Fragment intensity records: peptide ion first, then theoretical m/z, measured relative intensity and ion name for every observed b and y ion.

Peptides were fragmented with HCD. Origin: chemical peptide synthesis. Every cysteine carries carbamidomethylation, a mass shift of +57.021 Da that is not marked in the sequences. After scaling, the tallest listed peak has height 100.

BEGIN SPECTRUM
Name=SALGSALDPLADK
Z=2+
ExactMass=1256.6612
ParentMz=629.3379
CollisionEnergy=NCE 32
[147.1128, 4.0] <y1>
[159.0764, 33.6] <b2>
[262.1397, 8.8] <y2>
[272.1605, 13.4] <b3>
[329.1819, 9.8] <b4>
[333.1768, 13.0] <y3>
[386.2160, 1.3] <y7++>
[416.2140, 3.3] <b5>
[421.7346, 0.3] <y8++>
[446.2609, 2.4] <y4>
[465.2505, 1.0] <y9++>
[487.2511, 2.5] <b6>
[493.7613, 0.3] <y10++>
[543.3137, 100.0] <y5>
[550.3033, 2.9] <y11++>
[600.3351, 0.7] <b7>
[658.3406, 26.7] <y6>
[715.3621, 0.6] <b8>
[771.4247, 28.0] <y7>
[842.4618, 23.5] <y8>
[925.4989, 0.3] <b10>
[929.4938, 24.6] <y9>
[986.5153, 72.2] <y10>
[1099.5994, 9.8] <y11>
END SPECTRUM

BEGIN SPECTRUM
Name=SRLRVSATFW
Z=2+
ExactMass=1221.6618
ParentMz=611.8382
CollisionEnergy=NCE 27
[205.0972, 100.0] <y1>
[244.1404, 11.8] <b2>
[350.2166, 8.1] <b6++>
[352.1656, 49.8] <y2>
[385.7352, 9.1] <b7++>
[436.2591, 27.3] <b8++>
[509.7932, 80.7] <b9++>
[513.3256, 9.3] <b4>
[979.5359, 32.6] <y8>
END SPECTRUM

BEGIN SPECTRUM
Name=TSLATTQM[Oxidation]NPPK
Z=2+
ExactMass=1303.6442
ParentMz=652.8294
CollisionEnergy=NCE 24
[147.1128, 8.6] <y1>
[189.0870, 29.0] <b2>
[244.1656, 14.0] <y2>
[302.1711, 38.5] <b3>
[341.2183, 70.4] <y3>
[373.2082, 39.3] <b4>
[466.7289, 10.0] <y8++>
[474.2558, 14.9] <b5>
[502.2475, 12.1] <y9++>
[558.7896, 86.6] <y10++>
[602.2966, 28.2] <y5>
[602.3055, 28.2] <y11++>
[730.3552, 35.9] <y6>
[831.4029, 70.6] <y7>
[932.4506, 100.0] <y8>
[964.4404, 16.5] <b9>
[1003.4877, 73.3] <y9>
END SPECTRUM

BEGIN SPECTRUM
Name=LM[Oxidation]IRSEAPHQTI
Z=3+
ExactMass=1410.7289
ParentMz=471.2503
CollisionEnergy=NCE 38
[132.1019, 53.0] <y1>
[233.1496, 37.4] <y2>
[261.1267, 19.5] <b2>
[265.6596, 3.4] <b4++>
[361.2082, 6.5] <y3>
[373.6969, 12.6] <b6++>
[374.2108, 4.7] <b3>
[409.2155, 21.6] <b7++>
[457.7419, 9.5] <b8++>
[498.2671, 12.2] <y4>
[519.7700, 13.1] <y9++>
[526.2713, 10.2] <b9++>
[590.3006, 5.9] <b10++>
[595.3198, 16.1] <y5>
[617.3439, 3.4] <b5>
[640.8244, 2.9] <b11++>
[666.3569, 2.5] <y6>
[746.3865, 37.0] <b6>
[817.4236, 100.0] <b7>
[914.4764, 9.2] <b8>
[1051.5353, 5.9] <b9>
END SPECTRUM

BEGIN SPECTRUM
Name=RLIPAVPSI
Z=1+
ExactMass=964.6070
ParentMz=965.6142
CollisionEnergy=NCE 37
[219.1339, 14.9] <y2>
[270.1924, 23.6] <b2>
[316.1867, 100.0] <y3>
[383.2765, 31.9] <b3>
[415.2551, 10.2] <y4>
[480.3293, 3.4] <b4>
[551.3664, 34.4] <b5>
[583.3450, 9.4] <y6>
[650.4348, 21.5] <b6>
[696.4291, 4.0] <y7>
[747.4875, 3.8] <b7>
[834.5196, 13.8] <b8>
END SPECTRUM

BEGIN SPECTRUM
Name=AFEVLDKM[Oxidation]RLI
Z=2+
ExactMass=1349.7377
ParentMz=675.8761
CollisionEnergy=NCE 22
[219.1128, 31.6] <b2>
[348.1554, 57.0] <b3>
[401.2871, 8.4] <y3>
[447.2238, 48.6] <b4>
[452.7679, 8.7] <y7++>
[502.3021, 44.1] <y8++>
[548.3225, 19.3] <y4>
[553.7868, 37.3] <b9++>
[560.3079, 16.1] <b5>
[566.8234, 56.5] <y9++>
[610.3288, 100.0] <b10++>
[640.3575, 22.6] <y10++>
[791.4444, 48.6] <y6>
[803.4298, 3.7] <b7>
[904.5284, 43.2] <y7>
[950.4652, 5.8] <b8>
[1003.5969, 13.9] <y8>
[1132.6394, 11.2] <y9>
END SPECTRUM

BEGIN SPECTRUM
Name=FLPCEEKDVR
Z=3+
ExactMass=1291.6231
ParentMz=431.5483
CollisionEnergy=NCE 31
[175.1190, 9.7] <y1>
[259.1583, 1.0] <y4++>
[261.1598, 8.2] <b2>
[274.1874, 100.0] <y2>
[323.6796, 0.4] <y5++>
[388.2009, 0.4] <y6++>
[389.2143, 8.2] <y3>
[468.2162, 23.1] <y7++>
[516.7426, 71.3] <y8++>
[517.3093, 4.2] <y4>
[573.2846, 1.6] <y9++>
[646.3519, 11.4] <y5>
[775.3945, 27.0] <y6>
[935.4251, 30.5] <y7>
END SPECTRUM

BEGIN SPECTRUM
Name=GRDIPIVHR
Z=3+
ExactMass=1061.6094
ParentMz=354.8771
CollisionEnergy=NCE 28
[156.5926, 4.1] <y2++>
[165.0820, 0.2] <b3++>
[175.1190, 20.7] <y1>
[206.1268, 5.7] <y3++>
[214.1299, 0.9] <b2>
[221.6241, 0.4] <b4++>
[270.1505, 46.5] <b5++>
[311.1952, 9.2] <y5++>
[312.1779, 37.5] <y2>
[326.6925, 0.8] <b6++>
[329.1568, 25.0] <b3>
[411.2463, 94.1] <y3>
[442.2408, 100.0] <b4>
[444.7561, 0.3] <b8++>
[524.3303, 24.6] <y4>
[539.2936, 2.4] <b5>
[621.3831, 9.7] <y5>
[652.3777, 20.0] <b6>
[751.4461, 1.7] <b7>
END SPECTRUM

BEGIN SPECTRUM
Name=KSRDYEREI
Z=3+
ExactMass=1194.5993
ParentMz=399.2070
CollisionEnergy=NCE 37
[132.1019, 8.7] <y1>
[390.1878, 5.4] <b6++>
[417.2456, 16.2] <y3>
[490.7434, 4.4] <y7++>
[534.2595, 100.0] <y8++>
[546.2882, 13.6] <y4>
[709.3515, 27.0] <y5>
[779.3682, 1.9] <b6>
[824.3785, 28.6] <y6>
END SPECTRUM

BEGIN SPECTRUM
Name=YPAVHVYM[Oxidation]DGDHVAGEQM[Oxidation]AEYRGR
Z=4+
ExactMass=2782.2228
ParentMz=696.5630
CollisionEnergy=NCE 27
[261.1234, 17.7] <b2>
[276.1561, 8.3] <y4++>
[332.1605, 26.1] <b3>
[431.2289, 24.9] <b4>
[507.2405, 25.9] <y13+++>
[543.5769, 11.6] <b15+++>
[564.5900, 57.8] <y15+++>
[568.2878, 12.3] <b5>
[602.9323, 8.1] <y16+++>
[606.7750, 13.0] <y10++>
[632.7688, 6.2] <b11++>
[642.2935, 82.7] <y11++>
[651.9441, 7.5] <y17+++>
[667.3562, 10.0] <b6>
[691.8277, 49.6] <y12++>
[701.2982, 52.3] <b12++>
[706.2986, 28.0] <y18+++>
[739.3214, 23.4] <y19+++>
[750.8325, 17.7] <b13++>
[760.3572, 11.7] <y13++>
[785.0077, 100.0] <y20+++>
[814.8618, 8.3] <b15++>
[818.0305, 14.0] <y21+++>
[841.7095, 33.0] <y22+++>
[1058.9442, 10.0] <y18++>
[1092.4819, 14.5] <b9>
END SPECTRUM

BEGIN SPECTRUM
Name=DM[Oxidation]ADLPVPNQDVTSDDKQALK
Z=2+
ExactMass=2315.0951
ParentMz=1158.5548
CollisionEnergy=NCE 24
[260.1969, 9.7] <y2>
[263.0696, 21.0] <b2>
[331.2340, 11.3] <y3>
[334.1067, 11.4] <b3>
[449.1337, 77.3] <b4>
[459.2926, 10.0] <y4>
[562.2177, 89.7] <b5>
[587.3875, 26.0] <y5>
[659.2705, 13.7] <b6>
[702.4145, 23.2] <y6>
[758.3389, 91.5] <b7>
[779.8890, 31.2] <y14++>
[877.9496, 45.8] <y16++>
[904.4734, 13.3] <y8>
[934.4916, 36.3] <y17++>
[992.0051, 6.0] <y18++>
[1005.5211, 10.2] <y9>
[1104.5895, 11.6] <y10>
[1219.6165, 6.8] <y11>
[1412.6362, 7.1] <b13>
[1558.7708, 100.0] <y14>
[1754.8920, 37.2] <y16>
END SPECTRUM

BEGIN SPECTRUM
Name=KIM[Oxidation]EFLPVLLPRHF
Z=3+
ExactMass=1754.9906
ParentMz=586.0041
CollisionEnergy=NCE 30
[166.0863, 28.1] <y1>
[242.1863, 3.9] <b2>
[278.6532, 9.9] <y4++>
[303.1452, 7.3] <y2>
[333.1700, 2.7] <b5++>
[335.1952, 7.0] <y5++>
[389.7120, 6.4] <b6++>
[391.7372, 10.8] <y6++>
[438.2384, 22.5] <b7++>
[487.7726, 6.9] <b8++>
[489.7978, 25.5] <y8++>
[518.2643, 5.2] <b4>
[544.3146, 3.2] <b9++>
[556.2991, 100.0] <y4>
[665.3327, 19.8] <b5>
[669.3831, 29.1] <y5>
[778.4167, 68.0] <b6>
[782.4672, 55.3] <y6>
[795.9631, 6.9] <b13++>
[881.5356, 8.7] <y7>
[974.5380, 29.9] <b8>
[978.5883, 19.7] <y8>
[1087.6221, 15.2] <b9>
END SPECTRUM

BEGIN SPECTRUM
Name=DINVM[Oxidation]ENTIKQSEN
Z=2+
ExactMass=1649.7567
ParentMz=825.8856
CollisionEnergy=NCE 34
[133.0608, 43.1] <y1>
[229.1183, 48.9] <b2>
[262.1034, 6.2] <y2>
[343.1612, 100.0] <b3>
[349.1354, 6.8] <y3>
[442.2296, 26.8] <b4>
[477.1940, 10.3] <y4>
[589.2650, 9.6] <b5>
[605.2889, 66.6] <y5>
[718.3730, 10.5] <y6>
[819.4207, 9.7] <y7>
[933.4636, 9.7] <y8>
[1046.4823, 3.9] <b9>
[1062.5062, 11.0] <y9>
[1209.5416, 8.6] <y10>
END SPECTRUM

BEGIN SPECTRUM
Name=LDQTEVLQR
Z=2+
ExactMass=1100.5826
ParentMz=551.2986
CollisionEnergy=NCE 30
[175.1190, 50.1] <y1>
[229.1183, 44.9] <b2>
[303.1775, 41.6] <y2>
[357.1768, 26.9] <b3>
[416.2616, 65.1] <y3>
[437.2431, 24.7] <y7++>
[458.2245, 13.4] <b4>
[494.7565, 10.7] <y8++>
[515.3300, 51.5] <y4>
[644.3726, 70.6] <y5>
[686.3356, 13.9] <b6>
[745.4203, 100.0] <y6>
[873.4789, 37.7] <y7>
[988.5058, 35.1] <y8>
END SPECTRUM